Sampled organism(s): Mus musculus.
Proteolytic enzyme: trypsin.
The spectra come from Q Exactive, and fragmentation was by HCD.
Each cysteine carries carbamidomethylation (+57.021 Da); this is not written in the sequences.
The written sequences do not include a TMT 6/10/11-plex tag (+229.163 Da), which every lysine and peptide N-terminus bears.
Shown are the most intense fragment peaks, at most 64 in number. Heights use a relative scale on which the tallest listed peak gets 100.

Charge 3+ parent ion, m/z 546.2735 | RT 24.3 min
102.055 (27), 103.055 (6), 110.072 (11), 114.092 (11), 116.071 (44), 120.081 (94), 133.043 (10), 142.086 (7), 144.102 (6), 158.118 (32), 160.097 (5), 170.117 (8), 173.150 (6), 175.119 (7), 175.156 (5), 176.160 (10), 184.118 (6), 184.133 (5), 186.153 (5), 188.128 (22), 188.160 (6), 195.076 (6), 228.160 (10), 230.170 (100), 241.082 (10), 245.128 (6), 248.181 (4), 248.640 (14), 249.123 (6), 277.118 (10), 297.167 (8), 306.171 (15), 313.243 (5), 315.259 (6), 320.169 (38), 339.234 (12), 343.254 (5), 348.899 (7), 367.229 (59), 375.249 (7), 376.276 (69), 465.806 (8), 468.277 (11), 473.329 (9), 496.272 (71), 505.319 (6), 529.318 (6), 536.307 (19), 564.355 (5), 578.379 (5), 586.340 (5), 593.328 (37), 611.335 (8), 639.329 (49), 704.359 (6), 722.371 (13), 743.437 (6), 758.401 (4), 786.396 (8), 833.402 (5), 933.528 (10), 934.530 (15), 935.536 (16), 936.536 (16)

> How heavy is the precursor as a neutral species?
The calculation (m/z − 1.00728) × 3 returns 1635.799 Da.

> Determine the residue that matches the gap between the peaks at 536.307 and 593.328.
The distance between the peaks is 57.021, which fits the residue mass of glycine (G), 57.021.

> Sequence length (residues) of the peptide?
A total of 9 residues.

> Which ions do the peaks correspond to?
376.276 is y1, 536.307 is y2, 593.328 is y3, 297.167 is y3++, 722.371 is y4, 367.229 is b1, 184.118 is b1++, 496.272 is b2, 248.640 is b2++, 639.329 is b3, 320.169 is b3++, 786.396 is b4, 704.359 is y4-H2O, 833.402 is y5-H2O, 339.234 is a1, 468.277 is a2, 611.335 is a3, 758.401 is a4, 249.123 is internal FE-CO, 277.118 is internal FE, 102.055 is immonium E, 110.072 is immonium H, 120.081 is immonium F, 133.043 is immonium C(cam), 230.170 is whole tag

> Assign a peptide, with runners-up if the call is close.
HEE(+14.02)FEEGCK
Conf.: highly likely

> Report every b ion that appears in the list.
b1, b2, b3 and b4.